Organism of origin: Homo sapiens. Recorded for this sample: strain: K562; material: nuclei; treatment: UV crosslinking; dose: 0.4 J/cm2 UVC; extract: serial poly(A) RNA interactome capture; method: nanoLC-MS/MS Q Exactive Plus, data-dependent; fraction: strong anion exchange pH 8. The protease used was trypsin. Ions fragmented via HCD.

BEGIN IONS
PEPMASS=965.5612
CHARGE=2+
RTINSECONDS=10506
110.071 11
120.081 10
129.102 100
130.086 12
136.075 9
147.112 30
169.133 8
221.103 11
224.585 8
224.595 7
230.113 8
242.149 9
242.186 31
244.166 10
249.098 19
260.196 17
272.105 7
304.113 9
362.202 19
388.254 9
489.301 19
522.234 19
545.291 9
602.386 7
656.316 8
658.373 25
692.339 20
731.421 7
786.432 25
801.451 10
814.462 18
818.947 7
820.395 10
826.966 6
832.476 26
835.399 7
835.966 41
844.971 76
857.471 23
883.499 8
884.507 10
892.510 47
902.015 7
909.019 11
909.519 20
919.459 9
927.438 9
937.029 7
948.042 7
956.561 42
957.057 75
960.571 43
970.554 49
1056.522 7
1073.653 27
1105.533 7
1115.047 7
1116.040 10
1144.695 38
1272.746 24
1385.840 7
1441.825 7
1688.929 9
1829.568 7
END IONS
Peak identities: 147.112 is y1+ +K; 260.196 is y2+ +I; 388.254 is y3+ +Q; 489.301 is y4+ +T; 602.386 is y5+ +L; 731.421 is y6+ +E; 832.476 is y7+ +T; 960.571 is y8+ +K; 1073.653 is y9+ +I; 1144.695 is y10+ +A; 1272.746 is y11+ +Q; 1385.840 is y12+ +L; 801.451 is y14++ +SE; 1688.929 is y15+ +S; 844.971 is y15++; 909.019 is y16++ +K; 242.186 is b2+ +LK; 545.291 is b5+ +SSE; 658.373 is b6+ +L; 786.432 is b7+ +Q; 857.471 is b8+ +A; 970.554 is b9+ +I; 1441.825 is b13+; 835.966 is b15++ +TQ; 892.510 is b16++ +I; 129.102 is y1-H2O+; 130.086 is y1-NH3+; 814.462 is y7-H2O+; 826.966 is b15-H2O++; 883.499 is b16-H2O++; 956.561 is prec-H2O++; 230.113 is internal TQ; 242.149 is internal LQ; 304.113 is internal SSE; 909.519 is y16++ M+1; 957.057 is prec-H2O++ M+1
Possible identities:
#1 LKSSELQAIKTELTQIK (very high, 99%)
Formula: C85H152N22O28
Theoretical neutral mass: 1929.1146 Da
Error: -3.5 ppm
Observed mass: 1929.108 Da
Stretches of unproven order: S4-E5